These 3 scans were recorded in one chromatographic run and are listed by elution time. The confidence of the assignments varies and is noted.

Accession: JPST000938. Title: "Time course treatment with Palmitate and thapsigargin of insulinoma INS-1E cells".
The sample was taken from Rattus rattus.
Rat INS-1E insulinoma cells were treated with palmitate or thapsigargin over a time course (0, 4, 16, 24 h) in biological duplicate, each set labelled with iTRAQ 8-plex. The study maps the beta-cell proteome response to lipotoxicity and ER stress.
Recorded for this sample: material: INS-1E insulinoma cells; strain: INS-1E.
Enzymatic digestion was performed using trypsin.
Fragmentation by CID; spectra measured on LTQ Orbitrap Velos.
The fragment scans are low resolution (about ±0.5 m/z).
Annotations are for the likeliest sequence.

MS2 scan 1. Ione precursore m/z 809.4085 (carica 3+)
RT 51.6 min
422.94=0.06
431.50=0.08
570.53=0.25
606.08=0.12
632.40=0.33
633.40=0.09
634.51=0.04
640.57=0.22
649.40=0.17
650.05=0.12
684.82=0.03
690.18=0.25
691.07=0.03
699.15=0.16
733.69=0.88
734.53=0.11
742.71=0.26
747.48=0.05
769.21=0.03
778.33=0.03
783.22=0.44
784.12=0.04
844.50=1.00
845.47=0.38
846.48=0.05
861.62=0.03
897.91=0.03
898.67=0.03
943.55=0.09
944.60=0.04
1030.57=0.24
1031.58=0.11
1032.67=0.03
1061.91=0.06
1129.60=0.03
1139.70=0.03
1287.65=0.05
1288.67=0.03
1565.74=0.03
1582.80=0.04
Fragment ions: 632.40 (y(6)) | 747.48 (y(7)) | 844.50 (y(8)) | 422.94 (y(8)^2) | 943.55 (y(9)) | 1030.57 (y(10)) | 1129.60 (y(11)) | 1287.65 (y(13)) | 1565.74 (y(15)) | 861.62 (b(5)) | 431.50 (b(5)^2) | 1139.70 (b(7)) | 570.53 (b(7)^2) | 606.08 (b(8)^2) | 649.40 (b(9)^2) | 699.15 (b(10)^2) | 742.71 (b(11)^2) | 1582.80 (b(12)) | 897.91 (b(14)^2) | 640.57 (b(9)-18^2) | 690.18 (b(10)-18^2) | 733.69 (b(11)-18^2) | 783.22 (y(15)^2 or b(12)-18^2) | 633.40 (y(6) 13C) | 845.47 (y(8) 13C) | 944.60 (y(9) 13C) | 1031.58 (y(10) 13C) | 1288.67 (y(13) 13C)
Best hit: [+304.2054]-ALRTDYN[+0.9840]ASVSVPDSSGPER (95%)

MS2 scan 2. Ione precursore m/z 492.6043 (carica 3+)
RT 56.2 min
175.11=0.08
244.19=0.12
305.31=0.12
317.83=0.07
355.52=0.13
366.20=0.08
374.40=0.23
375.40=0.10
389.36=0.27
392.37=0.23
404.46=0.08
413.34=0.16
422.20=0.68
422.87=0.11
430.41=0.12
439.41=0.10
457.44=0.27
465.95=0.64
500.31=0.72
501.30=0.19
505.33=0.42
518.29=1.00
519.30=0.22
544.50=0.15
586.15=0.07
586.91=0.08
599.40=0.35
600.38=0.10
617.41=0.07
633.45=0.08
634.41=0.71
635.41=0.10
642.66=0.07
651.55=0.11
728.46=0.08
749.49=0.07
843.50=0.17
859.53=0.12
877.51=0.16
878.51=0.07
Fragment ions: 175.11 (y(1)) | 389.36 (y(3)) | 518.29 (y(4)) | 617.41 (y(5)) | 422.20 (y(7)^2) | 392.37 (b(1)) | 505.33 (b(2)) | 634.41 (b(3)) | 317.83 (b(3)^2) | 859.53 (b(5)) | 430.41 (b(5)^2) | 544.50 (b(7)^2) | 651.55 (b(9)^2) | 500.31 (y(4)-18) | 728.46 (y(6)-17) | 586.15 (b(8)-18^2) | 642.66 (b(9)-18^2) | 501.30 (y(4)-18 13C) | 519.30 (y(4) 13C) | 635.41 (b(3) 13C)
Best hit: [+304.2054]-SLED[-18.0106]QVETLR (85%)

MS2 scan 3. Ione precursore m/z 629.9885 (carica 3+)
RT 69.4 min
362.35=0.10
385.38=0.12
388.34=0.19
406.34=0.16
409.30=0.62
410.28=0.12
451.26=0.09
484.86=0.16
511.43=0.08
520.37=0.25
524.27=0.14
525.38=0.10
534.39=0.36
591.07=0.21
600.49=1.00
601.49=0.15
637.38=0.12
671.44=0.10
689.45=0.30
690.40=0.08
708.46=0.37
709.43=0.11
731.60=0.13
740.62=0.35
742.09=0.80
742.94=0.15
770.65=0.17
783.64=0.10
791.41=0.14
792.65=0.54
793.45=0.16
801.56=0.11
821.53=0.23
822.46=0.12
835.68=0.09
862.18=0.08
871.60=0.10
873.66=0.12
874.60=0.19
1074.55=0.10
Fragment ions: -
Best hit: no confident match